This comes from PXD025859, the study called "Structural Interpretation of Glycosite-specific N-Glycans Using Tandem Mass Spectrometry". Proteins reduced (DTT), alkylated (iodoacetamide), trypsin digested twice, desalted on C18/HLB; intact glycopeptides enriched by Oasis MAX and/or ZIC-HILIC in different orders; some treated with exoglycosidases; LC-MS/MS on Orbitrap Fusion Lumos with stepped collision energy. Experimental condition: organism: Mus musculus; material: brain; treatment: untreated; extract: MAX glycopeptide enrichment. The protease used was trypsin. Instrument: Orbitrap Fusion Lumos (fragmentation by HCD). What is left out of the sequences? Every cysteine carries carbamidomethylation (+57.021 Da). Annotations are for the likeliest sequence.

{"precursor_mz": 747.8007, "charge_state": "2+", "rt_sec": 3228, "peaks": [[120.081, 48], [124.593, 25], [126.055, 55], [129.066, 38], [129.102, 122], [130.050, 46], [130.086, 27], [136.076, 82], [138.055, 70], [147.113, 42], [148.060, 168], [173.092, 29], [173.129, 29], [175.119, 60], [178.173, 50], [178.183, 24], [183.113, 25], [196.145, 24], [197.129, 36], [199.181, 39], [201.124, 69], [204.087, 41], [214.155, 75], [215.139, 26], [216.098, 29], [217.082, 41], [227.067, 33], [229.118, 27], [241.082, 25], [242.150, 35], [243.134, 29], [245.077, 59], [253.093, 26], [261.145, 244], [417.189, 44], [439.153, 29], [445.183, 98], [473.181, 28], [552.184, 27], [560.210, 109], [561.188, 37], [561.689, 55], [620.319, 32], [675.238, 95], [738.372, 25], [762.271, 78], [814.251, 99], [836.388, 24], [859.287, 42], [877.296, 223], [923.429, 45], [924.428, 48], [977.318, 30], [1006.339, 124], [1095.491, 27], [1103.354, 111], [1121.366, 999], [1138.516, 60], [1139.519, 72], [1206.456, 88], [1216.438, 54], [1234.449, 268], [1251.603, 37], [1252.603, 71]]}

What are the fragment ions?
  148.060 y1 +E
  261.145 y2 +L
  445.183 b4
  560.210 b5 +D
  675.238 b6 +D
  762.271 b7 +S
  877.296 b8 +D
  439.153 b8^2
  1006.339 b9 +E
  1121.366 b10 +D
  561.188 b10^2
  1234.449 b11 +L
  130.050 y1-18
  243.134 y2-18
  859.287 b8-18
  1103.354 b10-18
  552.184 b10-18^2
  1216.438 b11-18
  417.189 a4
  1206.456 a11
  201.124 internal DL-28
  217.082 internal DE-28
  227.067 internal DE-18
  229.118 internal DL
  245.077 internal DE
  253.093 internal HD
  473.181 internal GYHD
  136.076 Y immonium

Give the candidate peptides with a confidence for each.
- SGYHDDSDEDLLE (prob. 0.99)

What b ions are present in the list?
b4, b5, b6, b7, b8, b9, b10 and b11.